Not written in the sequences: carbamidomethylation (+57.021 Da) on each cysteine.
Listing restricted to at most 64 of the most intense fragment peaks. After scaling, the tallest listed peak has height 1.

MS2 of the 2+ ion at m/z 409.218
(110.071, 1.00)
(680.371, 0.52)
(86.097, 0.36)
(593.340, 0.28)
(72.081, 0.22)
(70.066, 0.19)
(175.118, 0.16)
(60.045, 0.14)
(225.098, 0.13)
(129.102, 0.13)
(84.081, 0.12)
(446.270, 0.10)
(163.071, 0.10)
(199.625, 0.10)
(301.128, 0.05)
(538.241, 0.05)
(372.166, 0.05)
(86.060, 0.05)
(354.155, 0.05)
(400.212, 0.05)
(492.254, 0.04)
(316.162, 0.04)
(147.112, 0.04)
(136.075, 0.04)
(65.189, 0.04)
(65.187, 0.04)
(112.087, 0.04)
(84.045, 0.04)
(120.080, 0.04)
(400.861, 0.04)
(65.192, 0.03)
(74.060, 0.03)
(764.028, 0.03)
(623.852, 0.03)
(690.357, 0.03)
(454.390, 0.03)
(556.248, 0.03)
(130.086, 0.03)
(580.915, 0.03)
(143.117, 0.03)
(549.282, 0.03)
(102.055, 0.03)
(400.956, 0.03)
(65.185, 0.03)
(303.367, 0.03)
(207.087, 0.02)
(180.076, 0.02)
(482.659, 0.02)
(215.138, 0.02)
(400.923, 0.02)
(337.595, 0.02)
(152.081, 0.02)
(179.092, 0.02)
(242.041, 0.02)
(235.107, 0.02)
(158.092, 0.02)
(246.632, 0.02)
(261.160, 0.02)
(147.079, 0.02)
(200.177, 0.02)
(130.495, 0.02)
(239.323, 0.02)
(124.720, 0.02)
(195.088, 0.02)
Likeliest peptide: HSFISAR, probability 0.98
Mods: none; Formula: C36H56N12O10; Share of listed intensity explained: 60%; Backbone bonds with an ion: 4 of 6; Protein: Choline O-acetyltransferase (A0A3Q0KP43); Position in protein: 121-127; Protein's organism: Schistosoma mansoni; Measured neutral mass: 816.421 Da
Ion assignments:
110.071 H immonium
680.371 y6
86.097 L/I immonium
593.340 y5
175.118 y1
60.045 S immonium
225.098 b2
446.270 y4
372.166 b3
354.155 b3-H2O
400.212 prec-H2O 2+
316.162 y3-NH3
112.087 R-NH3 immonium
120.080 F immonium
207.087 b2-H2O
235.107 internal-SF
158.092 y1-NH3
261.160 internal-FI

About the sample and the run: Species: Schistosoma mansoni. Sample details: material: esophageal fragment of adult worm; time: adult, 45 days after mouse infection. Peptides were produced with trypsin as the protease. Note that the instrument was Q Exactive HF.